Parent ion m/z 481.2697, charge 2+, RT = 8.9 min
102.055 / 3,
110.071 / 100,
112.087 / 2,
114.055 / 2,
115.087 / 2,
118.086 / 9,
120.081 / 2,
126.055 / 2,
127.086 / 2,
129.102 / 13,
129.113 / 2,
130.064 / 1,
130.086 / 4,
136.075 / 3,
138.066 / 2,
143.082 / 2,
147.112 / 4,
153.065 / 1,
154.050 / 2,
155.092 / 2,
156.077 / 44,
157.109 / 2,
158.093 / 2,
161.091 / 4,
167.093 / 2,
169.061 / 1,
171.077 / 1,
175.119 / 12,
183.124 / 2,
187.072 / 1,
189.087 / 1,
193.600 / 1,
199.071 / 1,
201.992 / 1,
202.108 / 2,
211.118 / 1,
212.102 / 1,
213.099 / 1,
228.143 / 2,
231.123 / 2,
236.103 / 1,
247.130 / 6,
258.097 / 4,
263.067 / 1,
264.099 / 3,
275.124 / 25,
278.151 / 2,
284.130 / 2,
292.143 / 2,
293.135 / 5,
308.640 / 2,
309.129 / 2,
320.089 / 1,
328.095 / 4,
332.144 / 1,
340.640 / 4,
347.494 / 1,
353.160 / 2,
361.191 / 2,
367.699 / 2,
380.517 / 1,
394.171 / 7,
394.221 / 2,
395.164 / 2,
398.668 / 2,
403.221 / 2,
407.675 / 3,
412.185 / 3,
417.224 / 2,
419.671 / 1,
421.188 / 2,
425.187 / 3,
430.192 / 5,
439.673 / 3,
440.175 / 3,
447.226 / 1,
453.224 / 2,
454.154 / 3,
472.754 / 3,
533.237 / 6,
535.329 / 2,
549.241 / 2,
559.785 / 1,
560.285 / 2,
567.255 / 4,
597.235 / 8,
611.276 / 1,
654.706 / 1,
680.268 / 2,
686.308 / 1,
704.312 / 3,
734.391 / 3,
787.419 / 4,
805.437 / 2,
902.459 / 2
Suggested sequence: RAPPLHDR
Probability: 70%
Annotation: imm. H (110.07); imm. R-NH3 (112.09); a1 (129.11); y1-H2O (157.11); y1-NH3 (158.09); y1 (175.12); b2-NH3 (211.12); b2 (228.14); y6++ (367.70); b7++ (394.22); y7++ (403.22); parent-NH3++ (472.75); b5 (535.33); internal PPLHD (560.29); y6 (734.39); b7 (787.42); y7 (805.44)

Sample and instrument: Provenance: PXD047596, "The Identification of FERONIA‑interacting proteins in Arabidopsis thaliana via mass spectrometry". This one is from Arabidopsis thaliana. Proteins were cut into peptides with trypsin. Mass spectrometer: Q Exactive HF-X. Fragmentation method: HCD.